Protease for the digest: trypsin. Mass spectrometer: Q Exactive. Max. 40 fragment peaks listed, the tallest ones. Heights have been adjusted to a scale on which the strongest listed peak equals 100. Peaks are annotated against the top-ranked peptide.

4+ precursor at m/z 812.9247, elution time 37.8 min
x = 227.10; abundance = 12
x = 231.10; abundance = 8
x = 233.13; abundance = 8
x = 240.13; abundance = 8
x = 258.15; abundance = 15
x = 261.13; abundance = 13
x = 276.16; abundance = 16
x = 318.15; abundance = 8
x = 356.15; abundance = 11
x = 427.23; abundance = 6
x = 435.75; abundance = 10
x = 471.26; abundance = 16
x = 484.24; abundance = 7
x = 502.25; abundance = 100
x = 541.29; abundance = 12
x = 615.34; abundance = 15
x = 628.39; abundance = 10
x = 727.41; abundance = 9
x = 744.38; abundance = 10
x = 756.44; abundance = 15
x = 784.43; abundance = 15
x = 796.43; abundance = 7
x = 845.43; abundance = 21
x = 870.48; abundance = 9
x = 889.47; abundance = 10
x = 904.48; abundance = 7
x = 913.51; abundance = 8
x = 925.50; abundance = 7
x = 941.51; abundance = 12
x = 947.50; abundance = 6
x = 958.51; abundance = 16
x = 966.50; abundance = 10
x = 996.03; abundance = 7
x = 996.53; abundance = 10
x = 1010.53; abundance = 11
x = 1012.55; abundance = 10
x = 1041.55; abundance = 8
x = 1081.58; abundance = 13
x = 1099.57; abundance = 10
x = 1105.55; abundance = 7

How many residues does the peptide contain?
The peptide has 30 residues.

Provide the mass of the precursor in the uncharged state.
Taking the proton mass 1.00728 off the m/z and then multiplying by 4 gives 3247.670 Da.

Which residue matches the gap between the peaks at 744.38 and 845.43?
Peak-to-peak difference 101.05; matches threonine (T), residue mass 101.05.

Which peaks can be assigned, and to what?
{"y2 +EK": 276.16, "y4 +PE": 502.25, "y5 +I": 615.34, "y6 +E": 744.38, "y7 +T": 845.43, "y8 +I": 958.51, "y9 +M(+15.99)": 1105.55, "b6": 628.39, "b7 +Q": 756.44, "b8 +N": 870.48, "b8(2+)": 435.75, "b9 +A": 941.51, "b9(2+)": 471.26, "b10 +A": 1012.55, "b11 +S": 1099.57, "b15(2+)": 727.41, "y2-H2O": 258.15, "y4-H2O": 484.24, "y9-CH4SO": 1041.55, "b4-NH3": 427.23, "b11-H2O": 1081.58, "b11-H2O(2+)": 541.29, "int PE": 227.10, "int TE": 231.10, "int LM(+15.99)-CO": 233.13, "int LM(+15.99)": 261.13, "int PEE": 356.15}

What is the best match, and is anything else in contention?
VSRTALQNAASVAALM(+15.99)LTTEVM(+15.99)ITEIPEEK
Reliability: 99%
Not ruled out: none

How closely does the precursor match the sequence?
The error is +0.5 ppm, given a calculated m/z of 812.9243.

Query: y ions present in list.
y2, y4, y5, y6, y7, y8 and y9.

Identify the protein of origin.
Chaperonin GroEL (groEL, A0A0K2G9S5), residues 498 to 527.

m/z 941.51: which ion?
m/z 941.51 is labelled b9, which refers to the first 9 residues (VSRTALQNA), charge 1+.